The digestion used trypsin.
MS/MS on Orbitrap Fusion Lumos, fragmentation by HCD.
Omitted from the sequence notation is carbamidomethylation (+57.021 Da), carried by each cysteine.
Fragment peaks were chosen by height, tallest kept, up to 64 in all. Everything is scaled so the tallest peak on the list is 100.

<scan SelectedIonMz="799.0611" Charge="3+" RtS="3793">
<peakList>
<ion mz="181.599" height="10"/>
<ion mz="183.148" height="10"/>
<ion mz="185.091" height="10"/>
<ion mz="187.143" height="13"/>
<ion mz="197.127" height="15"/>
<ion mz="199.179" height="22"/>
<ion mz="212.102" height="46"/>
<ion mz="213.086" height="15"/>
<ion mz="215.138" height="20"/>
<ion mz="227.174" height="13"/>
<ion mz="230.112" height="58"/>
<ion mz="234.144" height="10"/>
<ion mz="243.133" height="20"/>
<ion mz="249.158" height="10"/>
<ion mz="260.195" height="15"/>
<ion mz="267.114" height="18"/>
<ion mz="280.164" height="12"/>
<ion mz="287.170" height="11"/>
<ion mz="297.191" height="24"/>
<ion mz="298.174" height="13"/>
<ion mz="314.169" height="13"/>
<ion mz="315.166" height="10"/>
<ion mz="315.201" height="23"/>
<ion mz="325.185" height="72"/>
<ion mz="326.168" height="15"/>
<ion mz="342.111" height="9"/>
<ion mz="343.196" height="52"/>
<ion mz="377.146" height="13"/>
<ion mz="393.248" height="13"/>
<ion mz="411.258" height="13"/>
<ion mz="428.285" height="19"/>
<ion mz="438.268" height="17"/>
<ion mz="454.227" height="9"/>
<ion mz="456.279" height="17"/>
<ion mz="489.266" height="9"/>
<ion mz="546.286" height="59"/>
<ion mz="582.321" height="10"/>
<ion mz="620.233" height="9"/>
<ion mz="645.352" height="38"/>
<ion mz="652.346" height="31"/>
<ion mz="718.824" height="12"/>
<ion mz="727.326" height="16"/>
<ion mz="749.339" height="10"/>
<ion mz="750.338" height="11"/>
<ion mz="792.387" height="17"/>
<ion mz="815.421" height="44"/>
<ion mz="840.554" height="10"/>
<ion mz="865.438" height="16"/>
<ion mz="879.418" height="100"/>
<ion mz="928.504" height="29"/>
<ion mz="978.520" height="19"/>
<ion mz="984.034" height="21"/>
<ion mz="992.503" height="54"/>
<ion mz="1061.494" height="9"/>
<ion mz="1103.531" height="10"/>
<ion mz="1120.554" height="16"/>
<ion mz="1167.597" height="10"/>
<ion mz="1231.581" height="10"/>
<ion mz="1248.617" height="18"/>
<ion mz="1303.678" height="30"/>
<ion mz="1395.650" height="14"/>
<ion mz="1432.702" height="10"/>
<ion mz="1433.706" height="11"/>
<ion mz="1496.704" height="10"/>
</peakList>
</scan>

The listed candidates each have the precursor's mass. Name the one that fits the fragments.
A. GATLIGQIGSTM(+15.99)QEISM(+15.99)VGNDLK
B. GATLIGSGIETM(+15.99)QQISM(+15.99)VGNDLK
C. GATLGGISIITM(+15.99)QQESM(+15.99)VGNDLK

B
b and y ions matched in the spectrum: 11 for A, 14 for B and 8 for C.

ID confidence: 0.99
Fragment matches:
187.143,int TL-CO
197.127,int TL-H2O
199.179,int LI-CO
212.102,b3-H2O
215.138,int TL
227.174,int LI
230.112,b3
243.133,int IE
260.195,y2
315.166,int IGSG
315.201,a4
325.185,b4-H2O
343.196,b4
377.146,int TM(+15.99)Q
428.285,a5
438.268,b5-H2O
456.279,b5
489.266,y4
546.286,y5
582.321,b7-H2O
645.352,y6
792.387,y7
815.421,y8-CH4SO
879.418,y8
928.504,y9-CH4SO
992.503,y9
1103.531,y10-NH3
1120.554,y10
1231.581,y11-NH3
1248.617,y11
1395.650,y12
1432.702,y13-CH4SO
1433.706,y13-CH4SO 13C
1496.704,y13